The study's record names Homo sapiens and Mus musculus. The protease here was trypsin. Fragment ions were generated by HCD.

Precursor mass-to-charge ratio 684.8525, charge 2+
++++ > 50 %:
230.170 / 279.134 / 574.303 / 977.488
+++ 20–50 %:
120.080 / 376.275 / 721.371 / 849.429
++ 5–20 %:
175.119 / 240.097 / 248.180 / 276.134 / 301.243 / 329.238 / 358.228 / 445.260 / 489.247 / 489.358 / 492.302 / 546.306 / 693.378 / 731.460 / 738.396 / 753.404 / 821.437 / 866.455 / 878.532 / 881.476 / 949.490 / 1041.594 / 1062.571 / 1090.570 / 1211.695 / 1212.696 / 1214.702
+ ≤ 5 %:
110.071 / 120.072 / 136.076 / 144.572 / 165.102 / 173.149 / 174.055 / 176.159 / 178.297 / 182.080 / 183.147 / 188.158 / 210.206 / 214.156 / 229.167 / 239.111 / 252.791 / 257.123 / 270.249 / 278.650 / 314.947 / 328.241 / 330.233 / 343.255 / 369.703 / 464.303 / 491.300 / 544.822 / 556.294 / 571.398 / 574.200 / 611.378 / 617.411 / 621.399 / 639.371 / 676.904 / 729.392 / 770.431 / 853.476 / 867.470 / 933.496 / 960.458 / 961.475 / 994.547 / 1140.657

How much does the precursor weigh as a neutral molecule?
It comes to 1367.690 Da, via (m/z − 1.00728) × 2.

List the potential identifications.
[+229.1629]-QSEFQQLPY [0.99]

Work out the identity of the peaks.
120.080: imm. F, 136.076: imm. Y, 182.080: y1, 230.170: intact tag, 257.123: internal QQ, 276.134: internal FQ, 279.134: y2, 330.233: a1, 358.228: b1, 445.260: b2, 546.306: a3, 556.294: b3-H2O, 574.303: b3, 693.378: a4, 721.371: b4, 821.437: a5, 849.429: b5, 949.490: a6, 960.458: b6-NH3, 977.488: b6, 1062.571: a7, 1090.570: b7

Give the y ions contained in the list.
y1 and y2.